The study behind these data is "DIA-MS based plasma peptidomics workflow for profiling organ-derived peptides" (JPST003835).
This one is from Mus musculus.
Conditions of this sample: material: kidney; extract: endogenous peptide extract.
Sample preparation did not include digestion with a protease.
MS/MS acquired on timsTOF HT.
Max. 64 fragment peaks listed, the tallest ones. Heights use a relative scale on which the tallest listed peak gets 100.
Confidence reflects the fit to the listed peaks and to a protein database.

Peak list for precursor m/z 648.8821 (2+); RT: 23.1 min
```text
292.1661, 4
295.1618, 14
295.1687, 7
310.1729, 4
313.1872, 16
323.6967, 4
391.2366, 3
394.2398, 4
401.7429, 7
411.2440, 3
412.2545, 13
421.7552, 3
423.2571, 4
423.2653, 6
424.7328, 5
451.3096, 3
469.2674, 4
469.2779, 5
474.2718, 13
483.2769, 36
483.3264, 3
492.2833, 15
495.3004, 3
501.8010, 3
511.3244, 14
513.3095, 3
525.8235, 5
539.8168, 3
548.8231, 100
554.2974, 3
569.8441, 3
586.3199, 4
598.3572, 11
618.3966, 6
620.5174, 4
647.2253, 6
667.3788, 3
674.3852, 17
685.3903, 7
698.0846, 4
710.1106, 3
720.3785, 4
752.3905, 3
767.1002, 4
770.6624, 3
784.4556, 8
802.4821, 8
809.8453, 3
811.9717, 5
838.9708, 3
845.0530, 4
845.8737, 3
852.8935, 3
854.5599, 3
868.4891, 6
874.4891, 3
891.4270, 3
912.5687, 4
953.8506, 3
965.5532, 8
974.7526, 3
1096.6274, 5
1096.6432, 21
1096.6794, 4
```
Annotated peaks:
* 295.1618 = y2
* 313.1872 = internal-PSK
* 412.2545 = internal-VPSK
* 423.2571 = y3
* 495.3004 = b5-H2O
* 501.8010 = b9++
* 511.3244 = internal-PSKVV
* 513.3095 = b5
* 539.8168 = y9-H2O++
* 548.8231 = y9++
* 554.2974 = internal-VYKY
* 586.3199 = y4
* 598.3572 = y10++
* 674.3852 = internal-PSKVVY
* 685.3903 = y5
* 784.4556 = y6
* 874.4891 = b8
* 912.5687 = y7
* 1096.6432 = y9
Candidate peptides:
#1 TVPSKVVYKYI (99%)
Modifications: none
Formula: C63H101N13O16
Calculated mass: 1295.7489 Da
Share of listed intensity explained: 51%
Bonds covered: 8 of 10
Protein match: Small ribosomal subunit protein uS3m (Mrps24, Q9CQV5)
Location: 157-167
Species: Mus musculus
Observed mass: 1295.750 Da
Stretches of unproven order: P3-S4, Y10-I11